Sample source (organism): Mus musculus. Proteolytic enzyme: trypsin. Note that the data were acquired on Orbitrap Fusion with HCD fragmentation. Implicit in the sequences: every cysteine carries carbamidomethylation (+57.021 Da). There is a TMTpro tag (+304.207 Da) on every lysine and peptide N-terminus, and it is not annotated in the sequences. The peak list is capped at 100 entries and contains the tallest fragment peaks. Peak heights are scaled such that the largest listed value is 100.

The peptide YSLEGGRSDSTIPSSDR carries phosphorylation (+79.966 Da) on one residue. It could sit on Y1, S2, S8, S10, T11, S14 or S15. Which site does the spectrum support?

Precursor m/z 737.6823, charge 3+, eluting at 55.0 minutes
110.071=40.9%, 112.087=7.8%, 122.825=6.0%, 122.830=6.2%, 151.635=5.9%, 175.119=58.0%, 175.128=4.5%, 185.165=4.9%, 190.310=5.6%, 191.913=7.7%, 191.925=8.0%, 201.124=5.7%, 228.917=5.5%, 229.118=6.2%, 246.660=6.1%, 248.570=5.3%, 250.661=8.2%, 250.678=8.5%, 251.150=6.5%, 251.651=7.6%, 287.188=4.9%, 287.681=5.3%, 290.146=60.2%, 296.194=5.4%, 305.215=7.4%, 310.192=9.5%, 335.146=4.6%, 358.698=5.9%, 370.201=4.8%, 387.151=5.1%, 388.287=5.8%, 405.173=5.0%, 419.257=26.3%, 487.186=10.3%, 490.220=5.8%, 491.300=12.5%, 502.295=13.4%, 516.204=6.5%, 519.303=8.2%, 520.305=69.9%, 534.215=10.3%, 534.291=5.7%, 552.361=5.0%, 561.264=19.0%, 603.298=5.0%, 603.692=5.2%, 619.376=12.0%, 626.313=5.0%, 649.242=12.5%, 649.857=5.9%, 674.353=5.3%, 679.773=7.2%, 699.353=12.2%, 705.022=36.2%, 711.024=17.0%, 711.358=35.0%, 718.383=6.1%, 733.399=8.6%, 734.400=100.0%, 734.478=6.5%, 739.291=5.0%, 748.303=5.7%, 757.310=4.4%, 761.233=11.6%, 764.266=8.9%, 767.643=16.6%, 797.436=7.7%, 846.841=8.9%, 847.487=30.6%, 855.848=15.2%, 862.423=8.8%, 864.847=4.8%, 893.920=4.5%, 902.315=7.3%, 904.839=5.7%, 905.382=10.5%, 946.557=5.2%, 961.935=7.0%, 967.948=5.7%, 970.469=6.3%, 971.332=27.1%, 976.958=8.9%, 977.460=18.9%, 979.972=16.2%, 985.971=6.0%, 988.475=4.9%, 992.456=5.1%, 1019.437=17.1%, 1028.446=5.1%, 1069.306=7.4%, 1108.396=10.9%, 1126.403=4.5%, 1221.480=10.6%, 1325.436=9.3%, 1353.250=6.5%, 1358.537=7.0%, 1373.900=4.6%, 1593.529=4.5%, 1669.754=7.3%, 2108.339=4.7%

There is a fit between y8 at 862.423 and y9 at 977.460 and S8, and none between y8 at 862.423 and y9 at 977.460 and S10. Checked against y8 at 862.423 and y9 at 977.460: S8 fits, no fit for T11. There is a fit between b7++ at 534.291 and b4 at 797.436 and S8, and none between b7++ at 534.291 and b4 at 797.436 and S2. YSLEGGRS[+79.9663]DSTIPSSDR, with S8 as the site.

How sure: 0.98
Peaks accounted for:
112.087 → imm. R-NH3
175.119 → y1
290.146 → y2
305.215 → intact tag
534.291 → b7++
561.264 → y5
626.313 → b9-H3PO4++
674.353 → y6
705.022 → precursor-H3PO4+++
797.436 → b4
862.423 → y8
977.460 → y9